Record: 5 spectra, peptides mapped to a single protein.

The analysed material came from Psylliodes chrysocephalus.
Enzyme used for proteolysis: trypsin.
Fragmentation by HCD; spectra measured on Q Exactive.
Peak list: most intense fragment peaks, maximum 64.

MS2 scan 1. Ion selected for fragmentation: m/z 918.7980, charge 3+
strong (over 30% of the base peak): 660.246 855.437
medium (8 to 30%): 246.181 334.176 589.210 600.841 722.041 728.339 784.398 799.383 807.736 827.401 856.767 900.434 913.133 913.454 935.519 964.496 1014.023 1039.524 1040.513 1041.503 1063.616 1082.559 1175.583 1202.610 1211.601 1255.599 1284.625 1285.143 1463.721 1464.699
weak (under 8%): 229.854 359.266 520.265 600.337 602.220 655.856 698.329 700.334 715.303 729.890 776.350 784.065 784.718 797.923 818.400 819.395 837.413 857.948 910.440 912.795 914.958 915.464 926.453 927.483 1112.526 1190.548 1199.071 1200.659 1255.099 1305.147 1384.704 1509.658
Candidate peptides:
1) SVFAGEHVVDANAEQHKEQFTALVK (high, 99%)
Marked peaks: 246.181: y2; 334.176: b3; 359.266: y3; 600.841: y10++; 655.856: y11-H2O++; 728.339: b7; 807.736: y22+++; 827.401: b8; 856.767: y23+++; 910.440: b17++; 912.795: parent-H2O+++; 913.133: parent-NH3+++; 914.958: y16++; 915.464: y16++ M+1; 935.519: y8; 964.496: y17++; 1014.023: y18++; 1041.503: b10; 1063.616: y9; 1082.559: y19++; 1112.526: b11; 1175.583: y21++; 1200.659: y10; 1202.610: y22-NH3++; 1255.099: b23++; 1255.599: b23++ M+1; 1284.625: y23++

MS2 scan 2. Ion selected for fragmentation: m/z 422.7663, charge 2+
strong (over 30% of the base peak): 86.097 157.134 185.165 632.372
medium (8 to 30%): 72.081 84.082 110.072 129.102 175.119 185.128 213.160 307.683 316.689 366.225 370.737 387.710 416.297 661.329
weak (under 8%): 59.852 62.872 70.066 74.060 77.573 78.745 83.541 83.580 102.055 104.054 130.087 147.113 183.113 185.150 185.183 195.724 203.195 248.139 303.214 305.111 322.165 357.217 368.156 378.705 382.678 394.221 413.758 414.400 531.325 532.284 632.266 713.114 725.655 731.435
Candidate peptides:
1) LVTDLKR (high, 99%)
Marked peaks: 72.081: immonium V; 74.060: immonium T; 84.082: immonium K-NH3; 86.097: immonium L/I; 175.119: y1; 185.165: a2; 213.160: b2; 303.214: y2; 307.683: y5-H2O++; 316.689: y5++; 357.217: y6-H2O++; 366.225: y6++; 413.758: parent-H2O++; 416.297: y3; 531.325: y4; 632.372: y5; 731.435: y6

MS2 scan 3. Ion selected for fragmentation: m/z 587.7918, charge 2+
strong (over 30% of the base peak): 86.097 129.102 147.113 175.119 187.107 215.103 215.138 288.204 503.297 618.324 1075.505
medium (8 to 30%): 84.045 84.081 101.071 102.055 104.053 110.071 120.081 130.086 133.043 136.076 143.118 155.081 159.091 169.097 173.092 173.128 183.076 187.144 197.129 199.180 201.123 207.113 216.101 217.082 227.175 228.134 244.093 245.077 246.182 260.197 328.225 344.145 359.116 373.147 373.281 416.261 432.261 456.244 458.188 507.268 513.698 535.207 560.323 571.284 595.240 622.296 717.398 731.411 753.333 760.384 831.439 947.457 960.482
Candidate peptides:
1) VDENVDAWVK (high, 99%)
Marked peaks: 84.045: immonium E-H2O; 84.081: immonium K-NH3; 102.055: immonium E; 129.102: y1-H2O; 130.086: y1-NH3; 147.113: y1; 159.091: immonium W; 187.107: a2; 215.103: b2; 246.182: y2; 344.145: b3; 432.261: y3; 458.188: b4; 503.297: y4; 618.324: y5; 717.398: y6; 831.439: y7; 960.482: y8; 1075.505: y9

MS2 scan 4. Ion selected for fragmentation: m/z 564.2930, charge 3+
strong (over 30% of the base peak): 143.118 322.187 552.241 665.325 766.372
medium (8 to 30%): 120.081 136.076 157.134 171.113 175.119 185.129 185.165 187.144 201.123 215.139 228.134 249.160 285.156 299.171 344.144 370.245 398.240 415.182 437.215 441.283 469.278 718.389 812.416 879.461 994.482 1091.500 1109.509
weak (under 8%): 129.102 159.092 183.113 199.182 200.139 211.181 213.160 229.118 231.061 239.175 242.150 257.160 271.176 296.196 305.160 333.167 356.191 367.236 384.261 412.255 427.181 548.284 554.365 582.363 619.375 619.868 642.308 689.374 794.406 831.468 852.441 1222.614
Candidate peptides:
1) GLGGIAIDDLTLDDFR (high, 99%)
Marked peaks: 120.081: immonium F; 143.118: a2; 157.134: int IA-CO; 171.113: b2; 175.119: y1; 185.129: int IA; 187.144: int LT-CO; 200.139: a3; 201.123: int ID-CO; 215.139: int LT; 228.134: b3; 229.118: int ID; 231.061: int DD; 242.150: int GIA; 257.160: a4; 285.156: b4; 299.171: int GGIA; 305.160: y2-NH3; 322.187: y2; 333.167: y5++; 344.144: int IDD; 370.245: a5; 398.240: b5; 415.182: int AIDD; 437.215: y3; 441.283: a6; 469.278: b6; 552.241: y4; 554.365: a7; 582.363: b7; 665.325: y5; 766.372: y6; 794.406: b9-H2O; 812.416: b9; 879.461: y7; 994.482: y8; 1091.500: y9-H2O; 1109.509: y9

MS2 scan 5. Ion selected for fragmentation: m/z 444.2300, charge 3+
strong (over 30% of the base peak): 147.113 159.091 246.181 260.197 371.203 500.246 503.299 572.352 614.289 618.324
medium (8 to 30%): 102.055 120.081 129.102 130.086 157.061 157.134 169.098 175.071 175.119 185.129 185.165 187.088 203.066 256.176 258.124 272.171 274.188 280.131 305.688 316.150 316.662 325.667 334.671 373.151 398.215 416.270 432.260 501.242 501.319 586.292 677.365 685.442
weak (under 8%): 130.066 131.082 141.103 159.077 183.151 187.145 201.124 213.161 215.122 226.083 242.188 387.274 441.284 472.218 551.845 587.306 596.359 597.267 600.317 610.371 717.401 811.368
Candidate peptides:
1) RVDENVDAWVK (high, 99%)
Marked peaks: 102.055: immonium E; 120.081: b2-NH3++; 129.102: y1-H2O; 130.086: y1-NH3; 147.113: y1; 159.091: immonium W; 246.181: y2; 256.176: b2; 258.124: int AW; 371.203: b3; 373.151: int DAW; 432.260: y3; 472.218: int VDAW; 500.246: b4; 503.299: y4; 586.292: a5; 597.267: b5-NH3; 600.317: y5-H2O; 614.289: b5; 618.324: y5

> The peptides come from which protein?
GH18 domain-containing protein (PSYICH_LOCUS14919, A0A9P0D8C6).

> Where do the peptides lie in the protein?
LVTDLKR (85-91), SVFAGEHVVDANAEQHKEQFTALVK (175-199), RVDENVDAWVK (268-278), VDENVDAWVK (269-278), GLGGIAIDDLTLDDFR (399-414).

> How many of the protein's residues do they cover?
14% of the protein: 59 of 432 residues.